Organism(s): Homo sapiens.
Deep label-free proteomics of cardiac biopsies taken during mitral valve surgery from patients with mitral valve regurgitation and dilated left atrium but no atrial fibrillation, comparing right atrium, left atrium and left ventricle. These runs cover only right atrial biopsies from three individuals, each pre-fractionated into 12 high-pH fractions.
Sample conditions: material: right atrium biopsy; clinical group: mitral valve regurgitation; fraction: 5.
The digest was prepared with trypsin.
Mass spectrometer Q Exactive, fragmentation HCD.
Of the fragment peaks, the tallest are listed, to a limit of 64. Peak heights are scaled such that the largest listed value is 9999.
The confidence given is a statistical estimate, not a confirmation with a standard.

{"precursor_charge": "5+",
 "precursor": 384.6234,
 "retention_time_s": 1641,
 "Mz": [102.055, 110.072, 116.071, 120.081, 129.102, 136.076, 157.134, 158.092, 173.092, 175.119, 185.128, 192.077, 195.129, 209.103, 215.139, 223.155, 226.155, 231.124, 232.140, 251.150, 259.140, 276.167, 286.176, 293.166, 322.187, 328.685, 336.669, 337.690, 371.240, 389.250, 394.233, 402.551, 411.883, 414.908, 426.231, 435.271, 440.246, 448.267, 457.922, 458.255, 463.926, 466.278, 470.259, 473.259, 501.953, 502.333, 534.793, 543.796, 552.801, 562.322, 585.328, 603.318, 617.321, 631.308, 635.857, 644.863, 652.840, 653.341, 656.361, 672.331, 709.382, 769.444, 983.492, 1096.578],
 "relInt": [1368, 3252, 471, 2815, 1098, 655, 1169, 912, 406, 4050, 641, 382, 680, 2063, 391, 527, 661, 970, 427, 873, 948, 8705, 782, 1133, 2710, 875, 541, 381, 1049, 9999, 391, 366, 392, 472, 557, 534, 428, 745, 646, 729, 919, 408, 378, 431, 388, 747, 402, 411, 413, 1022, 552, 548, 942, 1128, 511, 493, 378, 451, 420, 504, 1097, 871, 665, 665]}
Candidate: LAHLSKHPKFEEILTR
P(correct): 99%
Modified residues: none
Molecular formula: C88H143N25O23
Mass error: +0.9 ppm
Explained intensity: 70%
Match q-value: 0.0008
Order not fixed by the main ion series: L1-A2, S5-H7, P8-E11
Peak assignments:
389.25 → y3
276.17 → y2
175.12 → y1
110.07 → Imm-H
120.08 → Imm-F
322.19 → b3
209.10 → internal AH
102.06 → Imm-E
157.13 → a2
631.31 → internal PKFEE
709.38 → b12^2+
371.24 → y3-H2O
259.14 → y2-NH3
158.09 → y1-NH3
251.15 → internal HL
769.44 → b7-H2O
502.33 → y4
195.13 → y3^2+
226.16 → internal PK
185.13 → b2
435.27 → b4
223.16 → internal HL-CO
635.86 → b11-H2O^2+
644.86 → b11^2+
473.26 → b12^3+
466.28 → internal HLSK
394.23 → b7^2+
215.14 → internal LT